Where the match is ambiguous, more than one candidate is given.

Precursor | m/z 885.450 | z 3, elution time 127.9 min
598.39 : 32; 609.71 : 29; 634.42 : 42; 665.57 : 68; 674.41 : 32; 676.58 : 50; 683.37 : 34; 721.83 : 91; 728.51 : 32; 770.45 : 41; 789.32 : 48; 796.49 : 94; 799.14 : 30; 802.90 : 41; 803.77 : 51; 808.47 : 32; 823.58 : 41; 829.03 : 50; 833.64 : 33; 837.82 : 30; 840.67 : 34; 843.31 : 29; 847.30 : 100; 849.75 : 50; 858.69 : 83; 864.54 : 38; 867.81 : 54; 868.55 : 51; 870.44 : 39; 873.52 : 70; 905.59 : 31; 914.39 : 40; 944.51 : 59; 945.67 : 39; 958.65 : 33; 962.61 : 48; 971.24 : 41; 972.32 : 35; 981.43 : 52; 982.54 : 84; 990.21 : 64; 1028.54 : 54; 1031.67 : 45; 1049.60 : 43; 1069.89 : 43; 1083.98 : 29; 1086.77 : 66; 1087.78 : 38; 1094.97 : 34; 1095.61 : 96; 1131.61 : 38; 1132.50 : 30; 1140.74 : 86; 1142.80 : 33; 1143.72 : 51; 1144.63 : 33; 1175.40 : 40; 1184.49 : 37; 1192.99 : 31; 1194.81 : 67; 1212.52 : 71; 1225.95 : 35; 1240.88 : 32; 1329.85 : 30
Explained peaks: 676.58 is y6, 905.59 is y8, 962.61 is y9, 1049.60 is y10, 674.41 is b5, 873.52 is b7, 1329.85 is b11, 665.57 is b11^2, 803.77 is b13^2, 847.30 is b14^2, 990.21 is b17^2, 1083.98 is b19^2, 1140.74 is b20^2, 1184.49 is b21^2, 1240.88 is b22^2
Best match: [+57.0215]-KC[+57.0215]QSLQAIDEVLYSGQTGMLSLR
ID confidence: 0.70
Could also be: another sequence or form (0.30)
Precursor neutral mass: 2653.328 Da

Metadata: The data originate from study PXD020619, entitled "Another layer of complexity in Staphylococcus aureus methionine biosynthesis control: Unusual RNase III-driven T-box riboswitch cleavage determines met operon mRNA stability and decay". Origin (species): Staphylococcus aureus subsp. aureus str. Newman. The digestion used trypsin. The technique used to fragment the peptides was CID. Fragment tolerance: 0.5 m/z.